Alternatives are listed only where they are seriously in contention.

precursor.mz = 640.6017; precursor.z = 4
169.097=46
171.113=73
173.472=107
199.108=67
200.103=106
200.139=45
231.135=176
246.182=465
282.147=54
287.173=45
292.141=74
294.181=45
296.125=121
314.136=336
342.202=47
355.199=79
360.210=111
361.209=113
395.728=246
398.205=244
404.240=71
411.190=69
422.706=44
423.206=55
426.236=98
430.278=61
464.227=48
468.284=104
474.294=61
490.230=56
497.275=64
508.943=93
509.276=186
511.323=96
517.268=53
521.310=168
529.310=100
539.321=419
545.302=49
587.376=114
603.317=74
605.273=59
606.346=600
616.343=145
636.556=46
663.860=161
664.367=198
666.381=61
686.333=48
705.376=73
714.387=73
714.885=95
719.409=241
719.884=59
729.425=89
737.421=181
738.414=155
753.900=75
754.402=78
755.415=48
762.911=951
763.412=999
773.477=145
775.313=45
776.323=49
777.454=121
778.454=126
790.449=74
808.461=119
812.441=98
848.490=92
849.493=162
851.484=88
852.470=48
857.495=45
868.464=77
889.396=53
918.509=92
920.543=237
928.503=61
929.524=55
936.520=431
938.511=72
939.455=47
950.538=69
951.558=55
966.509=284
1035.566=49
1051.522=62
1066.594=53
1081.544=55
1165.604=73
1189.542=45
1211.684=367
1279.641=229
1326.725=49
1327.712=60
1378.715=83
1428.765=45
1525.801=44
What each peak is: 169.097 b2; 171.113 int(VA); 199.108 int(PT); 200.103 int(AQ); 246.182 y2; 292.141 int(PGH); 296.125 int(PTD-H2O); 314.136 int(PTD); 342.202 int(LLD); 355.199 b4; 361.209 y3; 398.205 int(PTAQ); 411.190 int(PTDP); 426.236 b5; 468.284 int(PSVAL); 474.294 y4; 497.275 int(PTAQV); 508.943 y14 3+; 511.323 a6; 521.310 b6-H2O; 529.310 y9 2+; 539.321 b6; 587.376 y5; 605.273 int(PTDPGH); 606.346 y11 2+; 663.860 y12 2+; 664.367 y12 2+ isotope; 705.376 y13-H2O 2+; 714.387 y13 2+; 714.885 y13 2+ isotope; 719.409 b8-H2O; 737.421 b8; 753.900 y14-H2O 2+; 754.402 y14-NH3 2+; 762.911 y14 2+; 763.412 y14 2+ isotope; 773.477 y7; 790.449 b9-H2O; 808.461 b9; 812.441 y15 2+; 918.509 b10-H2O; 920.543 y8; 936.520 b10; 1211.684 y11; 1326.725 y12
Plausible peptides:
- APSVALPTAQVPTDPGHFSVLLDVK (confidence 0.99)
Modified residues: none
Theoretical neutral mass: 2558.3744 Da
Mass error: +1.3 ppm
Residues whose order the peaks leave open: A1-P2, S3-V4, P7-T8, P15-G16, S19-V20, V24-K25

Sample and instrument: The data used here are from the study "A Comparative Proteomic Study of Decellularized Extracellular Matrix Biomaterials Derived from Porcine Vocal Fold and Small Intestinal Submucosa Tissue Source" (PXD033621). The sample originates from Sus scrofa. Recorded for this sample: material: vocal fold; treatment: decellularized. Protein digestion was performed with trypsin. The instrument in this experiment was Orbitrap Fusion.